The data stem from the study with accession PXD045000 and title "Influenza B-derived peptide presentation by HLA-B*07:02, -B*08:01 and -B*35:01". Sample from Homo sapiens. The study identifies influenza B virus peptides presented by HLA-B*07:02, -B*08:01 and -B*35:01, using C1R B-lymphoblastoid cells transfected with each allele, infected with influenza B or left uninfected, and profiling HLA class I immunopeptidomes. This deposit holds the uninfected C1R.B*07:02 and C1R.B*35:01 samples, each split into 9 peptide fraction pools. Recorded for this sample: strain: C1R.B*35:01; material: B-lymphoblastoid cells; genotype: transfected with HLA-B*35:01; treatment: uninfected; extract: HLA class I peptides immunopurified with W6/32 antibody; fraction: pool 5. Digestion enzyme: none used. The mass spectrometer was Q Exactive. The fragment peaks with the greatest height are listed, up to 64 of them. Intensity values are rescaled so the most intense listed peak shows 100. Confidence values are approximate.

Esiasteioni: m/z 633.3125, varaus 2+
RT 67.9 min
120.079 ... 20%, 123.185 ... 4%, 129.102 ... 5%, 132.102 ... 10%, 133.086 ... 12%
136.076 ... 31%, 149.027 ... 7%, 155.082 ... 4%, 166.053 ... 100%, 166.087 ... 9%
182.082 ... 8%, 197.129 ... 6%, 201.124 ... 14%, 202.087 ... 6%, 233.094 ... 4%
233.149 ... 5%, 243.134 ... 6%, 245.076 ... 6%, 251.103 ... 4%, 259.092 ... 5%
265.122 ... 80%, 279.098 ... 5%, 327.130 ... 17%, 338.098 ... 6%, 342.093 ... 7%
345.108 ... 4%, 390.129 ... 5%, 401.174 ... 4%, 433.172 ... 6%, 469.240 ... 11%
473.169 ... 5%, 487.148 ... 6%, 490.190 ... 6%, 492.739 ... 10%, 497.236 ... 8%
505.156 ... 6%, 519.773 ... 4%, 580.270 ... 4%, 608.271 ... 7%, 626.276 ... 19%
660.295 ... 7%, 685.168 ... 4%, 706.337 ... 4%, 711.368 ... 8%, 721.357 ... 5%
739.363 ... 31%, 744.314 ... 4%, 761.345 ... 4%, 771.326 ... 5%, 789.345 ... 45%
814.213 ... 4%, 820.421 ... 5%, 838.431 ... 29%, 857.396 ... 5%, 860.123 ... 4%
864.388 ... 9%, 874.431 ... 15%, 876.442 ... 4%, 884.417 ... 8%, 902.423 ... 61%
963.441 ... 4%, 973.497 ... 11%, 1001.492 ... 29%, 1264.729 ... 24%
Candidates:
- YPGGDGLELVVM[Oxidation] [99%]
Modified residues: oxidation on M12 | Elemental formula: C56H88N12O19S | Monoisotopic mass: 1264.6009 Da | Matched intensity: 55% | Backbone bonds with an ion: 6 of 11 | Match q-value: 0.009 | Taxon: Homo sapiens | Order not fixed by the main ion series: Y1-D5, G6-L7
Ions assigned:
imm Y 136.076
internal-PG 155.082
y(1) 166.053
y(2)-CH4SO 201.124
internal-LE 243.134
y(2) 265.122
internal-PGGD 327.130
b(5) 490.190
internal-PGGDGL 497.236
b(7) 660.295
a(8) 761.345
b(8)-H2O 771.326
b(8) 789.345
a(9) 874.431
b(9)-H2O 884.417
b(9) 902.423
a(10) 973.497
b(10) 1001.492